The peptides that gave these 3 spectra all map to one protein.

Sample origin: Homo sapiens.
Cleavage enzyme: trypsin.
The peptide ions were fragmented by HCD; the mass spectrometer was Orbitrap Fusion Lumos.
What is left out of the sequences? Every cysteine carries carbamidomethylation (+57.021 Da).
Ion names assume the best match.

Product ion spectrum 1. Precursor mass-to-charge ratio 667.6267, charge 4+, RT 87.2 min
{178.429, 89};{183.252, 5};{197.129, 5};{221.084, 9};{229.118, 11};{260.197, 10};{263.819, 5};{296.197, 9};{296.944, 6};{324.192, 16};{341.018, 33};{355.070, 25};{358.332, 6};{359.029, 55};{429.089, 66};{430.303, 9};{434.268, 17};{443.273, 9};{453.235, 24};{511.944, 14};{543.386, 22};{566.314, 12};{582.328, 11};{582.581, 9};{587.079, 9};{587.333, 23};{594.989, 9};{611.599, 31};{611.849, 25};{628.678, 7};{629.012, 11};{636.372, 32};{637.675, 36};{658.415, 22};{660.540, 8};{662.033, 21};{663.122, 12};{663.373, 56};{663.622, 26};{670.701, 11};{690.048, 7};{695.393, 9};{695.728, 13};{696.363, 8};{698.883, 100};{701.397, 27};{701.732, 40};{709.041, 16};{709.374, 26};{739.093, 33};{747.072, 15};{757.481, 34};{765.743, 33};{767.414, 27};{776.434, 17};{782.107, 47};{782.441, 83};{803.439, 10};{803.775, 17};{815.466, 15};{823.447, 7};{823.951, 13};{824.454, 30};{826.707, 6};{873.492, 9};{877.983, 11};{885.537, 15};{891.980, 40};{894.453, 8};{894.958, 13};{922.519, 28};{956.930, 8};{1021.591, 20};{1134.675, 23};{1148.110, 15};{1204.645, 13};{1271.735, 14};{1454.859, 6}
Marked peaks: 197.129 a_2+ | 229.118 int. VE | 260.197 y_2+ | 296.197 a_3+ | 324.192 b_3+ | 430.303 y_4+ | 434.268 y_8-H2O++ | 443.273 y_8++ | 453.235 b_4+ | 511.944 y_13+++ | 543.386 y_5+ | 566.314 b_5+ | 594.989 b_15+++ | 611.599 y_21++++ | 611.849 y_21++++ isotope | 636.372 b_11++ | 637.675 b_16+++ | 658.415 y_6+ | 663.122 parent-H2O++++ | 663.373 parent-NH3++++ | 663.622 parent-NH3++++ isotope | 670.701 b_17+++ | 698.883 y_12++ | 701.397 y_18+++ | 701.732 y_18+++ isotope | 709.041 b_18+++ | 709.374 b_18+++ isotope | 739.093 y_19+++ | 757.481 y_7+ | 765.743 b_20+++ | 767.414 y_13++ | 782.107 y_20+++ | 782.441 y_20+++ isotope | 803.439 b_21+++ | 803.775 b_21+++ isotope | 823.951 y_14++ | 873.492 y_15++ | 885.537 y_8+ | 891.980 b_15++ | 922.519 b_8+ | 1021.591 b_9+ | 1134.675 b_10+ | 1148.110 b_20++ | 1204.645 b_21++ | 1271.735 b_11+
Candidate: (-17.03)-QLVEIEKVVLHPNYHQVDIGLIK
Confidence in the match: 0.99

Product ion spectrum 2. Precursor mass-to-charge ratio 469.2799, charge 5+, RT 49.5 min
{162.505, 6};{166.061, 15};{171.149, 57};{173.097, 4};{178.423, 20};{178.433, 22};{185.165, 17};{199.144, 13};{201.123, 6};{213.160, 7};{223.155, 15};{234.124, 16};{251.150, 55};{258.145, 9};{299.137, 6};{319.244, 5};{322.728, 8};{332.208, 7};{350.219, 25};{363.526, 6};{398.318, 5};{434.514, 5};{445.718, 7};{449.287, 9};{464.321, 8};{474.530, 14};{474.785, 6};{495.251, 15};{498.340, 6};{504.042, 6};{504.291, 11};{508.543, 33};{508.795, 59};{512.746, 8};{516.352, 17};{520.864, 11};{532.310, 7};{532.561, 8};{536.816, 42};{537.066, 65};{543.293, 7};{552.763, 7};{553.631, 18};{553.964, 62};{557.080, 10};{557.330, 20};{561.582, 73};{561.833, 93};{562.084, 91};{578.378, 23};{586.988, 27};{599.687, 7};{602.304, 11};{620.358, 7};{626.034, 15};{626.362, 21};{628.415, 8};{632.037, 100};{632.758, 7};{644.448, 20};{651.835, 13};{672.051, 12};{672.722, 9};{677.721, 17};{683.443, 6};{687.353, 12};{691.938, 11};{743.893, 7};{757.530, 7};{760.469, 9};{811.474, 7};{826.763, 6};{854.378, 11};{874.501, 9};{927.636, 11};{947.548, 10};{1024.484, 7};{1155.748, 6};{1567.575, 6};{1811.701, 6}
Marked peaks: 171.149 a_2+ | 199.144 b_2+ | 258.145 y_2-NH3+ | 322.728 y_5++ | 350.219 int. VLH | 363.526 b_9+++ | 449.287 b_4+ | 464.321 y_8++ | 498.340 y_4-H2O+ | 516.352 y_4+ | 520.864 y_9++ | 578.378 y_10++ | 599.687 y_15+++ | 632.037 y_16+++ | 644.448 y_5+ | 651.835 b_11++ | 677.721 y_17+++ | 691.938 y_12++ | 757.530 y_6+ | 760.469 y_13++ | 927.636 y_8+ | 947.548 y_16++ | 1155.748 y_10+
Candidate: VVLHPNYHQVDIGLIKLKQK
Confidence in the match: 0.99

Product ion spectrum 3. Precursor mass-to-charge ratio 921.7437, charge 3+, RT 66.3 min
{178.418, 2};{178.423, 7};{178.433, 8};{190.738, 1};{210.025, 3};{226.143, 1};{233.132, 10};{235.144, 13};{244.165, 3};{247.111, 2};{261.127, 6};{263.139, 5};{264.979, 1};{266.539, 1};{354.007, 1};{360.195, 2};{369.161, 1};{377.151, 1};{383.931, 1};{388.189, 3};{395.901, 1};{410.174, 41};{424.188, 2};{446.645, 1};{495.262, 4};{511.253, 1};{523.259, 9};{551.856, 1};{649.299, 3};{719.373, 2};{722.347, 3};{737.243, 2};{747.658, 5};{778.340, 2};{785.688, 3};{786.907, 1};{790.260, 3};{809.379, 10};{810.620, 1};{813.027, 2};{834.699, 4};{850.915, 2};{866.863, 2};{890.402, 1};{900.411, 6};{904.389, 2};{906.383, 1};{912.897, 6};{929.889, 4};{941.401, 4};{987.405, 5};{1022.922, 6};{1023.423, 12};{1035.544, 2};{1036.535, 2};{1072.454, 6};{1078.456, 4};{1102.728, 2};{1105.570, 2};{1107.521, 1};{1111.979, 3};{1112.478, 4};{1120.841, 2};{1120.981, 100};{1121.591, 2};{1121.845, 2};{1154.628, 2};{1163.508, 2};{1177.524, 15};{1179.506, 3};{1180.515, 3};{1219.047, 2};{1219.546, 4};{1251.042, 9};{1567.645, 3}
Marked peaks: 233.132 int. M(+15.99)L-CO | 235.144 a_2+ | 244.165 y_2+ | 247.111 int. VM(+15.99) | 261.127 int. M(+15.99)L | 263.139 b_2+ | 360.195 int. VM(+15.99)L | 410.174 b_3+ | 495.262 a_4+ | 511.253 int. PVADQ | 523.259 b_4+ | 649.299 y_6+ | 719.373 b_6+ | 778.340 y_7+ | 900.411 parent-CH4SO+++ | 929.889 y_15++ | 941.401 y_8+ | 987.405 y_16++ | 1022.922 y_17++ | 1023.423 y_17++ isotope | 1072.454 y_18++ | 1078.456 y_9+ | 1111.979 y_19-H2O++ | 1112.478 y_19-NH3++ | 1120.981 y_19++ | 1177.524 y_20++ | 1179.506 y_10+ | 1180.515 b_20++ | 1219.047 y_21-CH4SO++ | 1219.546 y_21-CH4SO++ isotope | 1251.042 y_21++ | 1567.645 y_13+
Candidate: YVM(+15.99)LPVADQYDCITHYEGSTCPK
Confidence in the match: 0.99

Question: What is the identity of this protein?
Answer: Haptoglobin-related protein (HPR, P00739).

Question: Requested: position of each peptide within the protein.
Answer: QLVEIEKVVLHPNYHQVDIGLIK (171-193), VVLHPNYHQVDIGLIKLKQK (178-197), YVMLPVADQYDCITHYEGSTCPK (240-262).

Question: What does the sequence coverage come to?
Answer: Coverage: 50 of 348 residues, 14%.